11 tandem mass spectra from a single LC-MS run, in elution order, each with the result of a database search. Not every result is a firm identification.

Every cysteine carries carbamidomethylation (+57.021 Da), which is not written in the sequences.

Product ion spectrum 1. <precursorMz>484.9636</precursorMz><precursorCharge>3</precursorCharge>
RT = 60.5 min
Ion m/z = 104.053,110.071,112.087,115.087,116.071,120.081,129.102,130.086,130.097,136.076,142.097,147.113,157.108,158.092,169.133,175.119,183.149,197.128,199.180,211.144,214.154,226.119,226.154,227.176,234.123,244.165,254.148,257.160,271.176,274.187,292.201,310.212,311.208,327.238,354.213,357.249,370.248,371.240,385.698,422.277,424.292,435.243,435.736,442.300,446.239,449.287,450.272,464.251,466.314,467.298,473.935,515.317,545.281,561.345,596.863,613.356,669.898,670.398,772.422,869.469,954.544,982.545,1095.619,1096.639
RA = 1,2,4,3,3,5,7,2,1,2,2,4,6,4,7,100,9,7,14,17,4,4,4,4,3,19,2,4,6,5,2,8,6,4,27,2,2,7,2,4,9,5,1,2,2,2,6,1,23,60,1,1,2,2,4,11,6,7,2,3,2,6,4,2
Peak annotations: y1 +K at 147.11; y2 +P at 244.17; y3 +L at 357.25; y10 2+ at 613.36; y11 2+ +L at 669.90; b2 +IL at 227.18; y1-H2O at 129.10; y1-NH3 at 130.09; y2-H2O at 226.15; a2 at 199.18; R-NH3 immonium at 112.09; Y immonium at 136.08; y11 2+ M+1 at 670.40
Rank 1: ILYRPQPQVLPK via the M+1 peak (confidence 0.80)

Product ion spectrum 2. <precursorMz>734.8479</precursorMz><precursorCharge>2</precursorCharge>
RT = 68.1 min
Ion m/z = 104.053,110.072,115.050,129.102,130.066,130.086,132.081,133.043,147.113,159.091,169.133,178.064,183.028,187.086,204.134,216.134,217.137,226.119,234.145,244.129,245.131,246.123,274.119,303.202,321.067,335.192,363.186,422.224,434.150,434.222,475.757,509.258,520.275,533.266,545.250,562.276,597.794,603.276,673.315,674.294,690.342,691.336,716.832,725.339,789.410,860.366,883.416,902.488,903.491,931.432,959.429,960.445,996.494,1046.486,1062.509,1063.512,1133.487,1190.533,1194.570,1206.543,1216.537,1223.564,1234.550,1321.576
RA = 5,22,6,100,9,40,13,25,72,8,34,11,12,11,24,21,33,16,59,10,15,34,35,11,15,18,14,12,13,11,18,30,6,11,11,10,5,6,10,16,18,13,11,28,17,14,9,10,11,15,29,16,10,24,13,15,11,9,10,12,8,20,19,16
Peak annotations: no assignments
Rank 1: no peptide assigned

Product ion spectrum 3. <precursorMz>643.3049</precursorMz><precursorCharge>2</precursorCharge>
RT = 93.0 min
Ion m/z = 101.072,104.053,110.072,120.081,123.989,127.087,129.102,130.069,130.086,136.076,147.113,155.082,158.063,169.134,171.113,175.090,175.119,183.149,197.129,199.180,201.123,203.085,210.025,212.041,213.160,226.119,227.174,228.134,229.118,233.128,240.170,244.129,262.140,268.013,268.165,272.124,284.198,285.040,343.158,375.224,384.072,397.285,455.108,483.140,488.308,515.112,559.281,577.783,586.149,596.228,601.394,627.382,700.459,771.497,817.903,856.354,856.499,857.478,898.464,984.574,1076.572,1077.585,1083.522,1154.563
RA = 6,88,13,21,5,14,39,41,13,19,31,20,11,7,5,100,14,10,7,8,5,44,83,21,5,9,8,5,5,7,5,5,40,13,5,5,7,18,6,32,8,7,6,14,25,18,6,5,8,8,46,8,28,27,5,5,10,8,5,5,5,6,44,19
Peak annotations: no assignments
Rank 1: unknown

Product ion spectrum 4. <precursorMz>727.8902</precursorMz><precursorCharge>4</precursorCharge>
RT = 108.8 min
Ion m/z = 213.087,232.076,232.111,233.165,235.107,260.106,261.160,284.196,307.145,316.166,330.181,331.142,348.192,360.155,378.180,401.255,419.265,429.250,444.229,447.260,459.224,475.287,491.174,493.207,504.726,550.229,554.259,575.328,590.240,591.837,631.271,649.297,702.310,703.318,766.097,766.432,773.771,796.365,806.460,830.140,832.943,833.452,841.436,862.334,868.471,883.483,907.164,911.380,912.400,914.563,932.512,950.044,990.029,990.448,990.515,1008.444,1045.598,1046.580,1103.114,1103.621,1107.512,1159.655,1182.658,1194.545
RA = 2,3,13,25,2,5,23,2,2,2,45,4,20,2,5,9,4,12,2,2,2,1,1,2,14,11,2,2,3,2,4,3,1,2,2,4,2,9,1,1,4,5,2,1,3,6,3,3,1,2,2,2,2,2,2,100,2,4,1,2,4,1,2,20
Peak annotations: no assignments
Rank 1: not identified
Several fragments fit a peptide of similar m/z: LFSVPDFVGDACK, 2+, precursor 727.85. Ions: b2 at 261.16; y2 at 307.15; b3 at 348.19; y3 at 378.18; b4 at 447.26; y4 at 493.21; y5 at 550.23; y6 at 649.30; y7 at 796.37; y9 at 1008.44; y10 at 1107.51; y11 at 1194.55

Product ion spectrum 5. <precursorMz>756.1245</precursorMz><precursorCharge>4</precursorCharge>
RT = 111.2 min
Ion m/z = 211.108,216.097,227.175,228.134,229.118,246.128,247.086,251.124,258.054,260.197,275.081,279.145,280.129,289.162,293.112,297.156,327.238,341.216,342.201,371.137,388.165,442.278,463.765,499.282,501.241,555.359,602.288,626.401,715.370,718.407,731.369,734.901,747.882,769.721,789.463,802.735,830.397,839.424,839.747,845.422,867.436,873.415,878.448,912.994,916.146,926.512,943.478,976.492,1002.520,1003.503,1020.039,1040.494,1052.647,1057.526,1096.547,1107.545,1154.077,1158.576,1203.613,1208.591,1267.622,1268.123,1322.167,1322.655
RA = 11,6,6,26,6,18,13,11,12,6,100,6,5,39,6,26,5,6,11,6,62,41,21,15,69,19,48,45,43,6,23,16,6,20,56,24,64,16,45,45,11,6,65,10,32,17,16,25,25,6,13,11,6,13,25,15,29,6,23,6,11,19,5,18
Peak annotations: no assignments
Rank 1: no peptide assigned

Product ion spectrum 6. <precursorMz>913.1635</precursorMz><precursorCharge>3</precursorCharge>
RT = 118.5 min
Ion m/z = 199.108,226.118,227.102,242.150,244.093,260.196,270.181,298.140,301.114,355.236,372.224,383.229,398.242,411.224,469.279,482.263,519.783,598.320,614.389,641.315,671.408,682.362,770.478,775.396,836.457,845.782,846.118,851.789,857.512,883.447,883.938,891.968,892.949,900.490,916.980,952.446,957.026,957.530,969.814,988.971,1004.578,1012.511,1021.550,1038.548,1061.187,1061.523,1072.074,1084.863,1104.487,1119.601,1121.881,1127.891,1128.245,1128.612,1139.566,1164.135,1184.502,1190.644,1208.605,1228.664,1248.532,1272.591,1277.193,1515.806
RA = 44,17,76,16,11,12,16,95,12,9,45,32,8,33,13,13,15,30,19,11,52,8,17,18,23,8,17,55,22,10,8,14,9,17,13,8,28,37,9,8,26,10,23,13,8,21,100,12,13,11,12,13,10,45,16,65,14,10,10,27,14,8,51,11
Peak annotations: no assignments
Rank 1: unknown

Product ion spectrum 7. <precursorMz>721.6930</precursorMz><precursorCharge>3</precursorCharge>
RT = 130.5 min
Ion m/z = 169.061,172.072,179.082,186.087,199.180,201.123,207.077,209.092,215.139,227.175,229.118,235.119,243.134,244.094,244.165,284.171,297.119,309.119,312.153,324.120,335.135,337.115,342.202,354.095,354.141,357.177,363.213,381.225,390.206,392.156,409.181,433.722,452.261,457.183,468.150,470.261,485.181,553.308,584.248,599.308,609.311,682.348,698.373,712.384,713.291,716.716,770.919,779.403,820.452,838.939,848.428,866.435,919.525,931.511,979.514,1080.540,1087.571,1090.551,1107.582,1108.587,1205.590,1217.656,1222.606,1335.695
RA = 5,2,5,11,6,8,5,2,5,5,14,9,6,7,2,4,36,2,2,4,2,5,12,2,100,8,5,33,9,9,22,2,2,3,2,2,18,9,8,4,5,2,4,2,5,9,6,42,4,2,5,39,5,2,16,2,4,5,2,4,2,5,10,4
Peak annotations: no assignments
Rank 1: no confident match

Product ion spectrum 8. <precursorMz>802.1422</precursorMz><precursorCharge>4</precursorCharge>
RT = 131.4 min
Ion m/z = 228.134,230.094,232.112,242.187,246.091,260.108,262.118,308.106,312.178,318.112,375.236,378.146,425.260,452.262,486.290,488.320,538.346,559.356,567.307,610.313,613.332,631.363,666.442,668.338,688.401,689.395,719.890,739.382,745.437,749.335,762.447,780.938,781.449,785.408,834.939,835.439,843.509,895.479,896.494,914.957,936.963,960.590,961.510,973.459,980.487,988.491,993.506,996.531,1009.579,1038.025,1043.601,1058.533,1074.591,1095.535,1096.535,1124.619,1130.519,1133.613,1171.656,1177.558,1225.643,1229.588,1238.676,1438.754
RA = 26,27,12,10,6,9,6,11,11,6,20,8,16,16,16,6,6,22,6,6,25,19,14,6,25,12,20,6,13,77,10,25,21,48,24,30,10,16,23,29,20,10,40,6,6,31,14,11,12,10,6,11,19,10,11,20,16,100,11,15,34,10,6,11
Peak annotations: no assignments
Rank 1: no peptide assigned

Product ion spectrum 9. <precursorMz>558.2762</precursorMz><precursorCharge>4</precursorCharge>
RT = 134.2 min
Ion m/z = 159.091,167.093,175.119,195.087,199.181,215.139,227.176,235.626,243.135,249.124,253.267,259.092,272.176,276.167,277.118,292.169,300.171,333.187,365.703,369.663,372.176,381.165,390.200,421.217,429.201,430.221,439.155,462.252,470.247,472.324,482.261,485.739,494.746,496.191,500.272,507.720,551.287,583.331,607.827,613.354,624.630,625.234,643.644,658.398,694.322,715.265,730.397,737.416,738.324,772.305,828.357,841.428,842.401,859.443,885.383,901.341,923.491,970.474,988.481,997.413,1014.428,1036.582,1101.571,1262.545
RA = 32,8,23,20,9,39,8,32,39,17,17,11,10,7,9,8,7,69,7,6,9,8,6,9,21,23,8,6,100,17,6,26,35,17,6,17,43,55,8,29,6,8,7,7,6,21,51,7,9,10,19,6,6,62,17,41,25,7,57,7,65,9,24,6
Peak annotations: no assignments
Rank 1: no confident match

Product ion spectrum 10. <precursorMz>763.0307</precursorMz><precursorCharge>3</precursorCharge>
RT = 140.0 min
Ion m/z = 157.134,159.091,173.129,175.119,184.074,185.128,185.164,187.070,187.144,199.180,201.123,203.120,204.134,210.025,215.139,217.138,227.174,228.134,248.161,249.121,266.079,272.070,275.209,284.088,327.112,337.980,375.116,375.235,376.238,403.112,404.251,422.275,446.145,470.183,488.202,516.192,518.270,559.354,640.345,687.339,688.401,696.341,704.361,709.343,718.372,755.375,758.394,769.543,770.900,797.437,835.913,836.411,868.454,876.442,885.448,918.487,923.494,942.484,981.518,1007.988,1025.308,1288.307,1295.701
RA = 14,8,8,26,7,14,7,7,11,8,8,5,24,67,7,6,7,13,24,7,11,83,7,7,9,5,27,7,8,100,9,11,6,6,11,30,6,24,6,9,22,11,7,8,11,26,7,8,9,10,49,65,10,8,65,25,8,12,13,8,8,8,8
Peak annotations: no assignments
Rank 1: no confident match

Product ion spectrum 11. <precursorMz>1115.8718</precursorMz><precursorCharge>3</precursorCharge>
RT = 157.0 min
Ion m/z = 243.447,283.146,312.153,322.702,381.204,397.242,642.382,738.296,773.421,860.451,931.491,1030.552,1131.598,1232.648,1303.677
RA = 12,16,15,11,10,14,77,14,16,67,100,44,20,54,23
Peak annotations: no assignments
Rank 1: unassigned

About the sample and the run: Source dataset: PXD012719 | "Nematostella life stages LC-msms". Organism of origin: Nematostella vectensis. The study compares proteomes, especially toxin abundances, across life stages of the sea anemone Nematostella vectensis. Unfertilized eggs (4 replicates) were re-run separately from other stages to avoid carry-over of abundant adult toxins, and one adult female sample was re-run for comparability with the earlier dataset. The proteins had been digested by trypsin. Fragment spectra were generated by HCD and measured on Q Exactive.